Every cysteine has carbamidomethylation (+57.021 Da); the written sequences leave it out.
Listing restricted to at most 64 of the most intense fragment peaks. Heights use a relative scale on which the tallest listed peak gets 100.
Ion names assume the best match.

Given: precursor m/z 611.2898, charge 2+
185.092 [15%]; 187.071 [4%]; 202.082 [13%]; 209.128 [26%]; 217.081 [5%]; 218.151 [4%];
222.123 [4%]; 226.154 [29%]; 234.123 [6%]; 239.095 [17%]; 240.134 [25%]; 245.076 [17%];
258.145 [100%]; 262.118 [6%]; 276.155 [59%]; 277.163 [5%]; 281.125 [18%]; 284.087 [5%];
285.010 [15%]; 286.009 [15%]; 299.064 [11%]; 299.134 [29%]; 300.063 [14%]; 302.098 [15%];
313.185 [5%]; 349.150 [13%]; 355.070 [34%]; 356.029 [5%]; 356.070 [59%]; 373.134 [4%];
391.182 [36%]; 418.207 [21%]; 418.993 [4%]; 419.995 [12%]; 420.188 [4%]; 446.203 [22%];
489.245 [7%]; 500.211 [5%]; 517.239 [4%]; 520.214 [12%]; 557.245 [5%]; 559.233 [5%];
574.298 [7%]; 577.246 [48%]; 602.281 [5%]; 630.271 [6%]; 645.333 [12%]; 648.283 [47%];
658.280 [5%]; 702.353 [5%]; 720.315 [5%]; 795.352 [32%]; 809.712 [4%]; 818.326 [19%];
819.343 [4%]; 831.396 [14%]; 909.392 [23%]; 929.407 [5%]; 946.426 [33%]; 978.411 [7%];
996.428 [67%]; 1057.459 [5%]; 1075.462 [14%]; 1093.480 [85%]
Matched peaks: {"internal-PS": 185.092, "internal-GE": 187.071, "internal-SN": 202.082, "b2-NH3": 209.128, "internal-ED-CO": 217.081, "b2": 226.154, "internal-NF-CO": 234.123, "internal-ED": 245.076, "y2-H2O": 258.145, "internal-NF": 262.118, "y2": 276.155, "internal-PSN-H2O": 281.125, "internal-GED-H2O": 284.087, "internal-PSN": 299.134, "internal-GED": 302.098, "b3": 313.185, "internal-SNF": 349.150, "internal-AGED": 373.134, "y3": 391.182, "internal-SNFA": 420.188, "internal-PSNF": 446.203, "internal-PSNFA": 517.239, "y5-H2O": 559.233, "b5": 574.298, "y5": 577.246, "p-H2O(2+)": 602.281, "y6-H2O": 630.271, "b6": 645.333, "y6": 648.283, "b7": 702.353, "y7": 795.352, "b8": 831.396, "y8": 909.392, "b9-NH3": 929.407, "b9": 946.426, "y9-H2O": 978.411, "y9": 996.428, "b10-H2O": 1057.459, "b10": 1075.462, "y10": 1093.480}
Top candidate: KPSNFAGEDEK (very strong)
Modified residues: none; Molecular formula: C52H80N14O20; Precursor mass error: -1.9 ppm; Share of listed intensity explained: 73%; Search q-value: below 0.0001

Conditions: Sample source (organism): Leishmania mexicana MHOM/GT/2001/U1103. Recorded for this sample: strain: MHOM/GT/2001/U1103 Cas9 T7; material: flagellar skeletons (axonemes) of promastigotes; genotype: parental (Cas9 T7); extract: detergent- and salt-insoluble flagellar skeleton fraction. Digestion: trypsin. The peptide ions were fragmented by HCD; the mass spectrometer was Q Exactive.